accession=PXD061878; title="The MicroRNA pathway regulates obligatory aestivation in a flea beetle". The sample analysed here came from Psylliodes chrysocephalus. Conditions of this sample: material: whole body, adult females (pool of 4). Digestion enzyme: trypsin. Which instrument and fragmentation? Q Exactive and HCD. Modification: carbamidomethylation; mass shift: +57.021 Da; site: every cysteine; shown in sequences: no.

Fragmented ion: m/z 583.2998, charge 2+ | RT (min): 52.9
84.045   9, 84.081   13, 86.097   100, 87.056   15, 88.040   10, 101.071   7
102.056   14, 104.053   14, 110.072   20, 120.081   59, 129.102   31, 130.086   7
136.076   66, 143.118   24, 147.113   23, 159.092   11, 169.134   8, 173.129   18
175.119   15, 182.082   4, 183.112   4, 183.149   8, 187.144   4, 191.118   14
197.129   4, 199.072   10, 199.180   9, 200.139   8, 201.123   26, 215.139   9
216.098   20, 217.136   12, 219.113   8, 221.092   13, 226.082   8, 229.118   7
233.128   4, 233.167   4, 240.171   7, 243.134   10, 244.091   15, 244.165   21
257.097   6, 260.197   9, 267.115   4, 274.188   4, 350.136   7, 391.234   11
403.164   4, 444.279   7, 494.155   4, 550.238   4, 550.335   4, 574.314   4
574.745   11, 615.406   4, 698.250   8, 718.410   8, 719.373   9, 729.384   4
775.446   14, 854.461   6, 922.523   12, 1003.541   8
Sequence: NEFCIEILK
Estimated probability: 0.99
Theoretical neutral mass: 1164.5849 Da; Protein match: C-type lectin domain-containing protein (PSYICH_LOCUS13217, A0A9P0D2A9); Location: 263-271; Precursor neutral mass: 1164.585 Da; Order taken from the database: N1-E2, I5-I7
Fragment assignments: immonium E-H2O = 84.045, immonium K-NH3 = 84.081, immonium L/I = 86.097, a1 = 87.056, immonium E = 102.056, immonium F = 120.081, y1-H2O = 129.102, y1-NH3 = 130.086, y1 = 147.113, a2 = 216.098, b2-H2O = 226.082, b2 = 244.091, y2 = 260.197, int CIE = 403.164, y5 = 615.406, y6 = 775.446, y7 = 922.523